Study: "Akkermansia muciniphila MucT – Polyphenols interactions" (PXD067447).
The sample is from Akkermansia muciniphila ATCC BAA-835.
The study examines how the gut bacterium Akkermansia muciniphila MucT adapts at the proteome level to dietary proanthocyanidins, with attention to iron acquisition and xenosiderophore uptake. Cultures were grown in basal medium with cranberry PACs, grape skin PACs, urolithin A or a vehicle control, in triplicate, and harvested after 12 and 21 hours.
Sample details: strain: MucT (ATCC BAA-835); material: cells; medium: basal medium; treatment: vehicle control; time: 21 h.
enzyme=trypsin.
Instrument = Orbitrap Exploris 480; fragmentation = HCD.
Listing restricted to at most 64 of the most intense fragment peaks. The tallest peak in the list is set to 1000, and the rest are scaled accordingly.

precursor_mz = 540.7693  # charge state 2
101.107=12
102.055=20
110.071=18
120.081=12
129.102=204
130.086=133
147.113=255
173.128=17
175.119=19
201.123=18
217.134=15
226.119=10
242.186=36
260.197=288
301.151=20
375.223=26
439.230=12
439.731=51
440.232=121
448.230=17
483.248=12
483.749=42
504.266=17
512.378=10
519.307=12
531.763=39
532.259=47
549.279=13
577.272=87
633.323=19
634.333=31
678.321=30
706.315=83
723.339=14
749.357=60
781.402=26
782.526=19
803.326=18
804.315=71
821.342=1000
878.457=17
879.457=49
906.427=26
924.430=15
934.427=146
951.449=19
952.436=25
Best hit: RGFSEEDLK (near certain, 99%)
Molecular formula: C46H73N13O17
Mass error: -0.6 ppm
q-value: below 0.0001
Organism: Akkermansia muciniphila
Order not fixed by the main ion series: G2-S4
Fragment annotation:
147.11 y1
260.20 y2
375.22 y3
504.27 y4
924.43 y8
448.23 b4
577.27 b5
706.32 b6
821.34 b7
934.43 b8
129.10 y1-H2O
130.09 y1-NH3
242.19 y2-H2O
906.43 y8-H2O
803.33 b7-H2O
804.32 b7-NH3
549.28 a5
678.32 a6
531.76 precursor-H2O²⁺
532.26 precursor-NH3²⁺
101.11 immonium K
102.06 immonium E
120.08 immonium F